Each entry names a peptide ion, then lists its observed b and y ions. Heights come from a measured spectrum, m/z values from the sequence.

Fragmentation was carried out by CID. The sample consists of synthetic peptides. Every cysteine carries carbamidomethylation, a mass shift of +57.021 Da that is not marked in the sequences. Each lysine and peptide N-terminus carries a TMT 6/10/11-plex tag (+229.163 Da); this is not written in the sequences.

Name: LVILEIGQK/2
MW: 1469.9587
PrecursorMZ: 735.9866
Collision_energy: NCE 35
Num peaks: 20
343.254 70 b(1)
376.276 51 y(1)
402.245 2 y(5)++
442.323 90 b(2)
458.787 12 y(6)++
504.334 16 y(2)
515.329 11 y(7)++
555.407 88 b(3)
561.356 100 y(3)
564.863 4 y(8)++
668.491 66 b(4)
674.440 89 y(4)
797.533 100 b(5)
803.482 58 y(5)
910.617 51 b(6)
916.567 82 y(6)
967.639 20 b(7)
1029.651 66 y(7)
1095.698 14 b(8)
1128.719 66 y(8)

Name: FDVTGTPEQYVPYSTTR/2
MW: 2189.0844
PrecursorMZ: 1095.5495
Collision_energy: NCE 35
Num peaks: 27
377.214 9 y(3)
464.246 4 y(4)
492.266 82 b(2)
591.334 26 b(3)
627.310 3 y(5)
670.828 1 y(11)++
692.382 22 b(4)
724.362 88 y(6)
749.403 22 b(5)
823.431 21 y(7)
849.920 4 y(15)++
850.451 59 b(6)
947.504 1 b(7)
986.494 15 y(8)
1076.546 16 b(8)
1114.553 24 y(9)
1204.605 13 b(9)
1243.595 3 y(10)
1340.648 100 y(11)
1367.668 25 b(10)
1441.696 13 y(12)
1466.736 54 b(11)
1498.717 32 y(13)
1599.765 35 y(14)
1698.833 34 y(15)
1726.853 2 b(13)
1813.860 10 y(16)

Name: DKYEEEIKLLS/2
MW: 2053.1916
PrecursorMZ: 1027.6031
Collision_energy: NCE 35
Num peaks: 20
345.197 2 b(1)
626.827 2 b(6)++
683.369 2 b(7)++
689.476 12 y(4)
702.455 4 b(2)
802.560 17 y(5)
855.508 83 y(10)++
861.998 97 b(8)++
865.518 4 b(3)
918.540 100 b(9)++
931.603 8 y(6)
975.082 67 b(10)++
994.561 13 b(4)
1060.645 6 y(7)
1123.604 9 b(5)
1189.688 4 y(8)
1252.646 16 b(6)
1352.751 4 y(9)
1365.730 9 b(7)
1710.009 3 y(10)

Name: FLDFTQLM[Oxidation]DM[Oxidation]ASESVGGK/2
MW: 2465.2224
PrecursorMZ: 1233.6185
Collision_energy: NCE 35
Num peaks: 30
376.276 5 y(1)
377.239 6 b(1)
433.297 8 y(2)
490.323 44 b(2)
589.387 9 y(4)
605.350 100 b(3)
676.419 37 y(5)
752.418 18 b(4)
805.462 14 y(6)
853.466 21 b(5)
892.494 27 y(7)
931.447 1 y(15)++
963.531 23 y(8)
981.524 40 b(6)
988.963 1 y(16)++
1094.608 42 b(7)
1110.566 47 y(9)
1241.644 6 b(8)
1356.671 47 b(9)
1372.629 12 y(11)
1485.713 13 y(12)
1503.706 5 b(10)
1574.743 5 b(11)
1613.771 4 y(13)
1661.775 1 b(12)
1714.819 6 y(14)
1790.818 8 b(13)
1861.887 26 y(15)
1877.850 3 b(14)
1976.914 10 y(16)

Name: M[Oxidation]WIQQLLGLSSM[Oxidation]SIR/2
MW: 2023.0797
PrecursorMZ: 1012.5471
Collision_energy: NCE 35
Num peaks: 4
866.440 100 y(8)
1158.654 100 b(7)
1328.760 50 b(9)
1348.725 100 y(12)

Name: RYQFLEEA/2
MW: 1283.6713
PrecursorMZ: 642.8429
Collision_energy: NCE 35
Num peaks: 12
386.271 4 b(1)
412.734 8 b(4)++
461.224 4 y(4)
469.276 12 b(5)++
533.798 44 b(6)++
549.335 2 b(2)
598.319 100 b(7)++
608.293 8 y(5)
677.393 4 b(3)
824.462 5 b(4)
937.546 8 b(5)
1066.588 8 b(6)

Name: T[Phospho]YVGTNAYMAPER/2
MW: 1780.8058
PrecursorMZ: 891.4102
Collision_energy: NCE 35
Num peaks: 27
304.162 1 y(2)
401.214 25 y(3)
411.184 26 b(1)
472.251 28 y(4)
476.221 33 y(8)++
555.256 4 y(10)++
574.248 15 b(2)
603.292 30 y(5)
604.790 3 y(11)++
673.316 55 b(3)
686.322 4 y(12)++
730.337 16 b(4)
766.355 27 y(6)
831.385 17 b(5)
837.392 50 y(7)
945.428 8 b(6)
951.435 22 y(8)
1016.465 13 b(7)
1052.483 18 y(9)
1109.504 100 y(10)
1179.528 13 b(8)
1208.573 48 y(11)
1310.569 19 b(9)
1371.636 98 y(12)
1381.606 30 b(10)
1478.659 1 b(11)
1607.701 11 b(12)

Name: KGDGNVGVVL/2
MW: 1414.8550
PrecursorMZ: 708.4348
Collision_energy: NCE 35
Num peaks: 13
465.774 4 b(5)++
515.308 8 b(6)++
543.819 36 b(7)++
587.428 2 b(1)
593.353 100 b(8)++
642.887 61 b(9)++
644.450 2 b(2)
657.393 1 y(7)
759.477 7 b(3)
930.541 2 b(5)
1029.609 2 b(6)
1086.631 2 b(7)
1185.699 2 b(8)